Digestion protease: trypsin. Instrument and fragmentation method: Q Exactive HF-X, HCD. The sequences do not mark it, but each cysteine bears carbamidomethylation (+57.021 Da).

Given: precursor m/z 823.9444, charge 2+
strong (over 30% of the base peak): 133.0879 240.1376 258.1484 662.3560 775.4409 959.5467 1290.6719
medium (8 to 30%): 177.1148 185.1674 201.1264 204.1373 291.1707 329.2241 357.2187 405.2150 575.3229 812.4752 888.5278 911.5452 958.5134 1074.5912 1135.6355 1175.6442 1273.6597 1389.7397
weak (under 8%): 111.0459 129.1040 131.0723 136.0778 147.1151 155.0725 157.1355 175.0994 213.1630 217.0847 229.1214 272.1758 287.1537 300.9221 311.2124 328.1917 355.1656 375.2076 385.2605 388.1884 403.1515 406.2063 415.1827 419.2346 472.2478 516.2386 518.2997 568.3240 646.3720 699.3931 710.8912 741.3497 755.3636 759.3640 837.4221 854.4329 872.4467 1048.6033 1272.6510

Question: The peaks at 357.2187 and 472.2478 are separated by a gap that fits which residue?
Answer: It works out to 115.0291, which fits aspartate (D) (residue mass 115.0269).

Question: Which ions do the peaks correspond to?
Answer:
y_1	147.1151
y_2	204.1373
y_3	291.1707
y_4	405.2150
y_5	518.2997
y_6	575.3229
y_7	662.3560
y_8	775.4409
y_9	888.5278
y_11	1074.5912
y_12	1175.6442
y_13	1290.6719
y_14	1389.7397
b_3	258.1484
b_4	357.2187
b_5	472.2478
b_8	759.3640
b_9	872.4467
y_1-H2O	129.1040
y_4-NH3	388.1884
y_13-H2O	1272.6510
b_3-H2O	240.1376
b_8-H2O	741.3497
b_9-H2O	854.4329
a_4	329.2241
internal LV-CO	185.1674
internal SL	201.1264
internal LV	213.1630
internal DT	217.0847
internal LVD	328.1917
internal DTDA	403.1515
y_13-H2O isotope	1273.6597

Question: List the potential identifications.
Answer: GSLVDTDALLSGLNSGK
Est. probability: 0.99

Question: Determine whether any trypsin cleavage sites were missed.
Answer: None present.